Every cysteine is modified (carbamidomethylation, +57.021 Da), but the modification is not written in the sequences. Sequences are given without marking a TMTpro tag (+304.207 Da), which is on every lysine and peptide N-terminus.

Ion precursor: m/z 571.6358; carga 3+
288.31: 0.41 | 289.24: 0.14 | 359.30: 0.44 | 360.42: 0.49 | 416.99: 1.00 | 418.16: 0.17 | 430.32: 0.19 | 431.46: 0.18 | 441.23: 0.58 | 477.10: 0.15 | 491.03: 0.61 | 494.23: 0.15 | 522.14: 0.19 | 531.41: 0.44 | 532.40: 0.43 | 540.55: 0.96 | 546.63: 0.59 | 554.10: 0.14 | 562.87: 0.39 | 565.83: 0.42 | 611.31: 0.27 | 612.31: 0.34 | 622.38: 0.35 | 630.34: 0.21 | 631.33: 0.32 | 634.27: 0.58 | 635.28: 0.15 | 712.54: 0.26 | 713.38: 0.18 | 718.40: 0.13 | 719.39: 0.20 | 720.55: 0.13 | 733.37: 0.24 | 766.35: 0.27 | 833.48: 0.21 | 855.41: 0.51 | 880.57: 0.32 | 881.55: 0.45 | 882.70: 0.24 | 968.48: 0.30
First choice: LGFPGGFVDTQDR
Certainty: firm
Mods: only the fixed ones; Molecular formula: C71[13C]7H118N18[15N]2O23; Theoretical neutral mass: 1711.8854 Da; Error: +0.1 ppm; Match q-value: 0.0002; Source protein: U8 snoRNA-decapping enzyme (NUDT16, Q96DE0); Taxon: Homo sapiens; Measured neutral mass: 1711.886 Da; Stretches of unproven order: L1-F3, D9-Q11, D12-R13
Peak annotations:
288.31: 0.41 = none | 289.24: 0.14 = none | 359.30: 0.44 = none | 360.42: 0.49 = none | 416.99: 1.00 = none | 418.16: 0.17 = none | 430.32: 0.19 = none | 431.46: 0.18 = none | 441.23: 0.58 = none | 477.10: 0.15 = none | 491.03: 0.61 = b7++ | 494.23: 0.15 = none | 522.14: 0.19 = none | 531.41: 0.44 = b8-H2O++ | 532.40: 0.43 = none | 540.55: 0.96 = b8++ | 546.63: 0.59 = y10++ | 554.10: 0.14 = none | 562.87: 0.39 = none | 565.83: 0.42 = parent-H2O+++ | 611.31: 0.27 = none | 612.31: 0.34 = none | 622.38: 0.35 = b3 | 630.34: 0.21 = none | 631.33: 0.32 = none | 634.27: 0.58 = y5 | 635.28: 0.15 = y5 M+1 | 712.54: 0.26 = b11++ | 713.38: 0.18 = none | 718.40: 0.13 = none | 719.39: 0.20 = b4 | 720.55: 0.13 = none | 733.37: 0.24 = y6 | 766.35: 0.27 = none | 833.48: 0.21 = b6 | 855.41: 0.51 = none | 880.57: 0.32 = y7 | 881.55: 0.45 = none | 882.70: 0.24 = none | 968.48: 0.30 = none

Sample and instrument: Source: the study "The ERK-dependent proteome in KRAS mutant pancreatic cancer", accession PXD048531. This one is from Homo sapiens. Conditions of this sample: material: cultured cells; health: pancreatic ductal adenocarcinoma (KRAS mutant); extract: total peptides (global proteome); multiplexed conditions: SCH772984 1 uM vs vehicle (DMSO), 1 h and 24 h; fraction: 8. Digestion protease: trypsin. Acquisition details: instrument Orbitrap Fusion Lumos, fragmentation CID. Low-resolution MS/MS; allow 0.5 m/z on fragment masses.